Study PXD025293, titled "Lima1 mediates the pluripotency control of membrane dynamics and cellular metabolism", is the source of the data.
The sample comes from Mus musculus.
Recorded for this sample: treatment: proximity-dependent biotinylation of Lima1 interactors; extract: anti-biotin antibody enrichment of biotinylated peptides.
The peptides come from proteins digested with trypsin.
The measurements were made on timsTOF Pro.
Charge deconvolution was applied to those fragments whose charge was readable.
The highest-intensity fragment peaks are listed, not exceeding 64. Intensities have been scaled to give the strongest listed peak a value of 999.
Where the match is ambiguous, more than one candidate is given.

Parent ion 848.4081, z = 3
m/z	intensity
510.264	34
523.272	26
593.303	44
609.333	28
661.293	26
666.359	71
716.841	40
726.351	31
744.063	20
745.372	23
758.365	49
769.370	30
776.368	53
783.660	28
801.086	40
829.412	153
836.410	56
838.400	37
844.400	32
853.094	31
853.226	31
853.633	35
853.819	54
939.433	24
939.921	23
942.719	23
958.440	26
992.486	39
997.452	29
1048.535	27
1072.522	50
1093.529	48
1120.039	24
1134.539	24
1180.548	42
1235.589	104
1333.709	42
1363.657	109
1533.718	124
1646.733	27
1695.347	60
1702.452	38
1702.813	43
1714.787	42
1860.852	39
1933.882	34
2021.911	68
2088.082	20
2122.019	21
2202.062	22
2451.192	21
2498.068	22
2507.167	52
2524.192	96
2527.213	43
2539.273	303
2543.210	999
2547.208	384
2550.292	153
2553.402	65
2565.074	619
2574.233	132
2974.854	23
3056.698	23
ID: NIDHLHVGWYQSTYYGSFVTR, probability 99%
Elemental formula: C118H163N31O33; Mass error: -0.2 ppm; Backbone bonds with an ion: 11 of 20; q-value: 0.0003; Protein: Eukaryotic translation initiation factor 3 subunit H (Eif3h, Q91WK2); Location: 111-131; Protein's organism: Mus musculus; Cleavage: one end was not made by the enzyme
Matched peaks:
510.264	34	?
523.272	26	?
593.303	44	b5
609.333	28	y5
661.293	26	?
666.359	71	y6
716.841	40	b12-H2O 2+
726.351	31	?
744.063	20	?
745.372	23	?
758.365	49	?
769.370	30	?
776.368	53	b13 2+
783.660	28	?
801.086	40	?
829.412	153	y7
836.410	56	?
838.400	37	?
844.400	32	?
853.094	31	?
853.226	31	?
853.633	35	?
853.819	54	?
939.433	24	b15 2+
939.921	23	?
942.719	23	?
958.440	26	?
992.486	39	y8
997.452	29	?
1048.535	27	?
1072.522	50	b9
1093.529	48	y9
1120.039	24	?
1134.539	24	b19 2+
1180.548	42	y10
1235.589	104	b10
1333.709	42	?
1363.657	109	b11
1533.718	124	b13-H2O
1646.733	27	?
1695.347	60	?
1702.452	38	?
1702.813	43	?
1714.787	42	b14
1860.852	39	b15-NH3
1933.882	34	y16-NH3
2021.911	68	b17
2088.082	20	?
2122.019	21	?
2202.062	22	?
2451.192	21	?
2498.068	22	?
2507.167	52	?
2524.192	96	?
2527.213	43	?
2539.273	303	?
2543.210	999	precursor
2547.208	384	?
2550.292	153	?
2553.402	65	?
2565.074	619	?
2574.233	132	?
2974.854	23	?
3056.698	23	?